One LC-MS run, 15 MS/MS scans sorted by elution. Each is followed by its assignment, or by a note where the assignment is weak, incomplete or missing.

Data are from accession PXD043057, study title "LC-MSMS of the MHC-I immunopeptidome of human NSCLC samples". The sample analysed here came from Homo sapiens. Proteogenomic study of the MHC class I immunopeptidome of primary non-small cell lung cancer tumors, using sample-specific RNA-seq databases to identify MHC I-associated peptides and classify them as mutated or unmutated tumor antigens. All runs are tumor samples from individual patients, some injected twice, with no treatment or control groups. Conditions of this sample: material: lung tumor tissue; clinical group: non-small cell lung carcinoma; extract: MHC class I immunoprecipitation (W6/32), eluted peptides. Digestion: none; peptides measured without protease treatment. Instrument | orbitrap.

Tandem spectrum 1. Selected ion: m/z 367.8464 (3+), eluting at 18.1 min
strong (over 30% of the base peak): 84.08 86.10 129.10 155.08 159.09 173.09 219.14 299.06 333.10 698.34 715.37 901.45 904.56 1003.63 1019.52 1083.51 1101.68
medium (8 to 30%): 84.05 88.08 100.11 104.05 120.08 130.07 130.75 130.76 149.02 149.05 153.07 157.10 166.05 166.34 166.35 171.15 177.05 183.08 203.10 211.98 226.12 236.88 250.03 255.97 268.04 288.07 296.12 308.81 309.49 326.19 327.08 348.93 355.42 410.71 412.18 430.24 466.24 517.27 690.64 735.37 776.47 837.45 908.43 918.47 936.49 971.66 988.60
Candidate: EAWQRHKM(ox) (likely, 80%)
Assignments:
166.05 → y1
715.37 → y5
901.45 → y6
936.49 → b7
698.34 → y5-NH3
837.45 → y6-CH4SO
183.08 → b2-H2O
918.47 → b7-H2O
173.09 → a2
84.05 → E-H2O immonium
84.08 → K-NH3 immonium
104.05 → M immonium
159.09 → W immonium

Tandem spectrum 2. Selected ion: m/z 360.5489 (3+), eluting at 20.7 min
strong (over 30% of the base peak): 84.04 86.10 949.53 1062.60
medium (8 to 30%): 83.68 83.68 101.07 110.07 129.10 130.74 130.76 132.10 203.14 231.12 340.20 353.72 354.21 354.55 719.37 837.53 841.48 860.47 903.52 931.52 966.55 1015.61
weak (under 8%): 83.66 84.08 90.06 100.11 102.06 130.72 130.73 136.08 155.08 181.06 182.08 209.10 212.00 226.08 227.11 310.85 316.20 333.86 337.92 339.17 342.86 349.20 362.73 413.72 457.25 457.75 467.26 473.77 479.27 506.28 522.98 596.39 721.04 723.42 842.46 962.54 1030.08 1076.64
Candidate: QNLQKKHAL (confident, 99%)
Assignments:
132.10 → y1
203.14 → y2
340.20 → y3
596.39 → y5
362.73 → y6++
837.53 → y7
354.21 → y6-NH3++
226.08 → b2-NH3
339.17 → b3-NH3
723.42 → b6-NH3
860.47 → b7-NH3
931.52 → b8-NH3
101.07 → a1
354.55 → parent-H2O+++
84.04 → Q-NH3 immonium
84.08 → K-NH3 immonium
86.10 → L/I immonium
110.07 → H immonium

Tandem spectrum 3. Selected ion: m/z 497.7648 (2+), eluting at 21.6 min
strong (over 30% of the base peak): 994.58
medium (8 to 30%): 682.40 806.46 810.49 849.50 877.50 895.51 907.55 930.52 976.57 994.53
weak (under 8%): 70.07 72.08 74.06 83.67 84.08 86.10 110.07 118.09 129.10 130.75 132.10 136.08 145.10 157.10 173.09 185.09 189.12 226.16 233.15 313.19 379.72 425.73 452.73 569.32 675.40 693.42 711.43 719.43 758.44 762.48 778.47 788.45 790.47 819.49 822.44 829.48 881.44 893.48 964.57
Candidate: TAM(ox)KKGETL (probable, 90%)
Assignments:
132.10 → y1
233.15 → y2
675.40 → y6
822.44 → y7
893.48 → y8
173.09 → b2
758.44 → y7-CH4SO
829.48 → y8-CH4SO
74.06 → a1
145.10 → a2
994.53 → parent
84.08 → K-NH3 immonium
86.10 → L/I immonium
Probable second peptide in the scan: SPKIRSHAV [z=2] - y1 118.09, b2 185.09, y2 189.12, b3 313.19, y5 569.32, y6 682.40, b7 806.46, y7 810.49, b8 877.50, y8 907.55

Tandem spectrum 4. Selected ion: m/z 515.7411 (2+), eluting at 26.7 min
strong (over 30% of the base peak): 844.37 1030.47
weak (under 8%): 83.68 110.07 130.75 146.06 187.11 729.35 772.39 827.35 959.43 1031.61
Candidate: (ac)-MQRRDDPA (probable, 90%)
Assignments:
187.11 → y2
729.35 → b5
844.37 → b6
827.35 → b6-NH3
146.06 → a1
1030.47 → parent

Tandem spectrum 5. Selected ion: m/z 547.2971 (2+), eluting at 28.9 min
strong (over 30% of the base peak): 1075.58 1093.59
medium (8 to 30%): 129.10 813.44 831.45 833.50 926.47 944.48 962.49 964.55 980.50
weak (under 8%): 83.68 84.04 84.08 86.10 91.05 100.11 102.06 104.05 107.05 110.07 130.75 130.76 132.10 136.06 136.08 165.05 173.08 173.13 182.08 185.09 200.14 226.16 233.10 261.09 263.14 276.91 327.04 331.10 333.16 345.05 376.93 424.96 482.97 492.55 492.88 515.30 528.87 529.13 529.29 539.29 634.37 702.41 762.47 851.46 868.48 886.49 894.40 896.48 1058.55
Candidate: EMAKRSKML (confident, 99%)
Assignments:
132.10 → y1
263.14 → y2
634.37 → y5
762.47 → y6
833.50 → y7
964.55 → y8
261.09 → b2
831.45 → b7
962.49 → b8
813.44 → b7-H2O
944.48 → b8-H2O
102.06 → a1
233.10 → a2
1093.59 → parent
84.04 → E-H2O immonium
84.08 → K-NH3 immonium
86.10 → L/I immonium
104.05 → M immonium

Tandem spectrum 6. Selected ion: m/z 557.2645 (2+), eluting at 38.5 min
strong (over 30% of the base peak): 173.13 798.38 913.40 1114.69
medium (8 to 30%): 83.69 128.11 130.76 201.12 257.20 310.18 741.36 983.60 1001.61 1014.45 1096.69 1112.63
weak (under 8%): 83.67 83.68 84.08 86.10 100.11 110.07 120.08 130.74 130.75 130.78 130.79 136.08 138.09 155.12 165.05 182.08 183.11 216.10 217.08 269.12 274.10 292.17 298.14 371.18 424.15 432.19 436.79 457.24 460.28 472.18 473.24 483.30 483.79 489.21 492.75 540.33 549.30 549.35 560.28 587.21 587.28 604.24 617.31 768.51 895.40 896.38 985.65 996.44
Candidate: VTDGPGNYKY (confident, 99%)
Assignments:
182.08 → y1
310.18 → y2
473.24 → y3
587.28 → y4
741.36 → y6
371.18 → y6++
798.38 → y7
913.40 → y8
1014.45 → y9
201.12 → b2
292.17 → y2-H2O
895.40 → y8-H2O
896.38 → y8-NH3
996.44 → y9-H2O
183.11 → b2-H2O
298.14 → b3-H2O
173.13 → a2
217.08 → int(TD)
269.12 → int(PGN)
274.10 → int(TDG)
432.19 → int(PGNY)
560.28 → int(PGNYK)
84.08 → K-NH3 immonium
136.08 → Y immonium

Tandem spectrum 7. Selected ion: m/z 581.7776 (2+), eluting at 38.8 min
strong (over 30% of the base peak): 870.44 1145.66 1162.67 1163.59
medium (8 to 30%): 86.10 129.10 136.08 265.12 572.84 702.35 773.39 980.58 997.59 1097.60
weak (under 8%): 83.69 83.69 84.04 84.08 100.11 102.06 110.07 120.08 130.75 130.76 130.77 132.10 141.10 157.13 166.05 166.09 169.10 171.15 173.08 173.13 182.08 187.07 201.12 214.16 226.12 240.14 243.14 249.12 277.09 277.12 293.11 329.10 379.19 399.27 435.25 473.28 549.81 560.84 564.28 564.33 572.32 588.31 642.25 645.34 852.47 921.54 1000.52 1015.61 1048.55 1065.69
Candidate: YEPAGGDANRL (confident, 99%)
Assignments:
132.10 → y1
473.28 → y4
588.31 → y5
645.34 → y6
702.35 → y7
773.39 → y8
870.44 → y9
293.11 → b2
265.12 → a2
226.12 → int(PAG)
84.04 → E-H2O immonium
86.10 → L/I immonium
102.06 → E immonium
136.08 → Y immonium

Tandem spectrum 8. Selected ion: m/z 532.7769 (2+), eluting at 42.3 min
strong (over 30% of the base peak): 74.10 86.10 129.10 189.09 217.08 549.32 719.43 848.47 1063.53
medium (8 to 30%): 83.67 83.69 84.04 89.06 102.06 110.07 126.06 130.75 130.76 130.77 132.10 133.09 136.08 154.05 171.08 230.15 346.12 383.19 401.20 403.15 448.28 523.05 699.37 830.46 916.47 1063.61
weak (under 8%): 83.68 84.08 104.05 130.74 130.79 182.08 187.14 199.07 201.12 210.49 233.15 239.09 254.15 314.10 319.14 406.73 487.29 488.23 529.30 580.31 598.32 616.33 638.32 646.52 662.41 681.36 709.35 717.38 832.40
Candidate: SEEGITKSTL (confident, 99%)
Assignments:
132.10 → y1
233.15 → y2
448.28 → y4
549.32 → y5
662.41 → y6
719.43 → y7
848.47 → y8
217.08 → b2
346.12 → b3
403.15 → b4
832.40 → b8
830.46 → y8-H2O
199.07 → b2-H2O
189.09 → a2
230.15 → int(TK)
401.20 → int(EGIT)
84.04 → E-H2O immonium
84.08 → K-NH3 immonium
86.10 → L/I immonium
102.06 → E immonium

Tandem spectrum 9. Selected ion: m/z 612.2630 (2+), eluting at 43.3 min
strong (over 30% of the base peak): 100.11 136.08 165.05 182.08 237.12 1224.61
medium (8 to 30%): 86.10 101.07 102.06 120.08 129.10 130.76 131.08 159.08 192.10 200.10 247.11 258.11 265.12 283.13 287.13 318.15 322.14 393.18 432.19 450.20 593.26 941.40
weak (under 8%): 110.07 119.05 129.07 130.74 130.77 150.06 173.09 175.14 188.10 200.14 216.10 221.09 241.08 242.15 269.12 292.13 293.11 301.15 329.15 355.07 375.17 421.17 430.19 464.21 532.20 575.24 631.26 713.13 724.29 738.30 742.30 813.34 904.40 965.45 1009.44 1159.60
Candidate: YTAQEYGAGTY (confident, 99%)
Assignments:
182.08 → y1
283.13 → y2
265.12 → b2
464.21 → b4
593.26 → b5
813.34 → b7
941.40 → b9
322.14 → y3-H2O
393.18 → y4-H2O
450.20 → y5-H2O
742.30 → y7-H2O
247.11 → b2-H2O
318.15 → b3-H2O
575.24 → b5-H2O
738.30 → b6-H2O
237.12 → a2
129.07 → int(GA)
131.08 → int(GT-CO)
159.08 → int(GT)
173.09 → int(TA)
200.10 → int(AQ)
258.11 → int(QE)
287.13 → int(GAGT)
292.13 → int(YGA)
293.11 → int(EY)
301.15 → int(TAQ)
329.15 → int(AQE)
421.17 → int(QEY)
430.19 → int(TAQE)
101.07 → Q immonium
102.06 → E immonium
136.08 → Y immonium

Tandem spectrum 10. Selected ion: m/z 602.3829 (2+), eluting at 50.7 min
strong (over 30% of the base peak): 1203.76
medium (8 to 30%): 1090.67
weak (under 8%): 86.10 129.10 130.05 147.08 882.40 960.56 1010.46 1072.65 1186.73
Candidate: ILKERIYRL (probable, 90%)
Assignments:
1090.67 → y8
1072.65 → b8
960.56 → y7-NH3
1203.76 → parent
86.10 → L/I immonium

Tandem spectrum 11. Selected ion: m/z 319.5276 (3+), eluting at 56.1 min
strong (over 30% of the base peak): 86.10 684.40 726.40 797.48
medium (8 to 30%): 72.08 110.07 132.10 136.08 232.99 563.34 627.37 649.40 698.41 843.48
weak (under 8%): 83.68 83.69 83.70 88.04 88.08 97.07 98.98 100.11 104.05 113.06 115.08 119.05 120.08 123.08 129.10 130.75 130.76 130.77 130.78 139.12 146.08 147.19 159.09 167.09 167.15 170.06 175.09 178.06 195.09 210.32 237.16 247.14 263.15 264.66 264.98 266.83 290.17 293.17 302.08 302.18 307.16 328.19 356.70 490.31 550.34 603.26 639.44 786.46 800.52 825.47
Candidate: LGHVRYVL (confident, 99%)
Assignments:
132.10 → y1
550.34 → y4
649.40 → y5
786.46 → y6
843.48 → y7
563.34 → b5
726.40 → b6
825.47 → b7
698.41 → a6
797.48 → a7
167.09 → int(GH-CO)
195.09 → int(GH)
72.08 → V immonium
86.10 → L/I immonium
110.07 → H immonium
136.08 → Y immonium

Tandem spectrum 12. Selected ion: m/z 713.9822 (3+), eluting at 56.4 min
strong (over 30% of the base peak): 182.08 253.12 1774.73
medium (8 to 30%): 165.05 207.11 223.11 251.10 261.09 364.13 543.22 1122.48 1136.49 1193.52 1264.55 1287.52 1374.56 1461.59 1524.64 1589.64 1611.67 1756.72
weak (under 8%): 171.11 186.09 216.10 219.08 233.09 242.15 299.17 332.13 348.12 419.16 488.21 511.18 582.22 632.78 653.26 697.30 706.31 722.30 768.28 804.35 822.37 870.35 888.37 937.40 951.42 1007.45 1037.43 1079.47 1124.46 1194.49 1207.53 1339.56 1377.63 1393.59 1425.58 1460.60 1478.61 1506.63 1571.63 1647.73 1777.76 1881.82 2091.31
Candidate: YSMEAADYREASSQQGLAY (confident, 99%)
Assignments:
182.08 → y1
253.12 → y2
251.10 → b2
511.18 → b4
582.22 → b5
653.26 → b6
768.28 → b7
1287.52 → b11
1374.56 → b12
1461.59 → b13
1589.64 → b14
1774.73 → b16
233.09 → b2-H2O
364.13 → b3-H2O
722.30 → b13-H2O++
1571.63 → b14-H2O
1756.72 → b16-H2O
223.11 → a2
171.11 → int(GL)
186.09 → int(QG)
216.10 → int(SQ)
219.08 → int(SM)
242.15 → int(GLA)
261.09 → int(ME)
299.17 → int(QGL)
332.13 → int(MEA)
348.12 → int(SME)
419.16 → int(SMEA)

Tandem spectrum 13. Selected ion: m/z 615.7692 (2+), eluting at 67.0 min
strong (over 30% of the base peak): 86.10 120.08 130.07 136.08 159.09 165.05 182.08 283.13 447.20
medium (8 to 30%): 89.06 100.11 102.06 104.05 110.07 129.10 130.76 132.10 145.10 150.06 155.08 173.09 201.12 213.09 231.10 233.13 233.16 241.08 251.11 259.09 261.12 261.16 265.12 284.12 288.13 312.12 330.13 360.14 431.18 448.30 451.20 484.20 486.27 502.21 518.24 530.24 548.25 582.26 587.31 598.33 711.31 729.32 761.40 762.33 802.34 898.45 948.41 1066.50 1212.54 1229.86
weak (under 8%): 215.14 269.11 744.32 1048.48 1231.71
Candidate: ATEEAPYWTY (confident, 99%)
Assignments:
182.08 → y1
283.13 → y2
729.32 → y5
173.09 → b2
431.18 → b4
502.21 → b5
762.33 → b7
948.41 → b8
265.12 → y2-H2O
451.20 → y3-H2O
711.31 → y5-H2O
155.08 → b2-H2O
284.12 → b3-H2O
484.20 → b5-H2O
744.32 → b7-H2O
145.10 → a2
312.12 → int(EEA-H2O)
330.13 → int(EEA)
360.14 → int(TEE)
447.20 → int(PYW)
518.24 → int(APYW)
548.25 → int(PYWT)
102.06 → E immonium
136.08 → Y immonium
159.09 → W immonium

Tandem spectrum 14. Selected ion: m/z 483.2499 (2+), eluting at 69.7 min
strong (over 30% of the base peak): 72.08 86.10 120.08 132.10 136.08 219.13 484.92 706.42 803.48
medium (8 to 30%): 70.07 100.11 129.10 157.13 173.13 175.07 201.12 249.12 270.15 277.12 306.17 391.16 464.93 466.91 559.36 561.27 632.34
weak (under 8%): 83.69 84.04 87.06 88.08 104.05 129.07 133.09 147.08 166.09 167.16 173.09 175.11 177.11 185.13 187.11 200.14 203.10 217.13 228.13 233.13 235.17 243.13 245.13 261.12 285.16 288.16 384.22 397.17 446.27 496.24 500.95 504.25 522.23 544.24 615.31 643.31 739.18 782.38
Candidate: FENLGVSSL (confident, 99%)
Assignments:
132.10 → y1
219.13 → y2
306.17 → y3
277.12 → b2
391.16 → b3
504.25 → b4
561.27 → b5
201.12 → y2-H2O
288.16 → y3-H2O
544.24 → b5-NH3
643.31 → b6-NH3
249.12 → a2
285.16 → int(NLG)
384.22 → int(NLGV)
72.08 → V immonium
84.04 → E-H2O immonium
86.10 → L/I immonium
87.06 → N immonium
120.08 → F immonium

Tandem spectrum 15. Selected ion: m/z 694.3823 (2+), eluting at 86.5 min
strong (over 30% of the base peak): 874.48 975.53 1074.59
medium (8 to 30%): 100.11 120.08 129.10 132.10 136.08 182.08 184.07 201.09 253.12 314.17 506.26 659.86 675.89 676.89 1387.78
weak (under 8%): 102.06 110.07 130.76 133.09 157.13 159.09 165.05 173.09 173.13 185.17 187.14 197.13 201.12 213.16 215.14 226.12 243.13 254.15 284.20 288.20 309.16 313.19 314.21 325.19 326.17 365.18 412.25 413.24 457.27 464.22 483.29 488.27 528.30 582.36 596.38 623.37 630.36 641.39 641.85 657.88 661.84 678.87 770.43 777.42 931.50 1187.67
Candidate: AEIVTPFNIDRL (confident, 99%)
Assignments:
132.10 → y1
288.20 → y2
630.36 → y5
777.42 → y6
874.48 → y7
975.53 → y8
488.27 → y8++
1074.59 → y9
1187.67 → y10
201.09 → b2
314.17 → b3
413.24 → b4
173.09 → a2
173.13 → int(VT-CO)
185.17 → int(IV-CO)
201.12 → int(VT)
213.16 → int(IV)
215.14 → int(EI-CO)
243.13 → int(EI)
314.21 → int(IVT)
102.06 → E immonium
120.08 → F immonium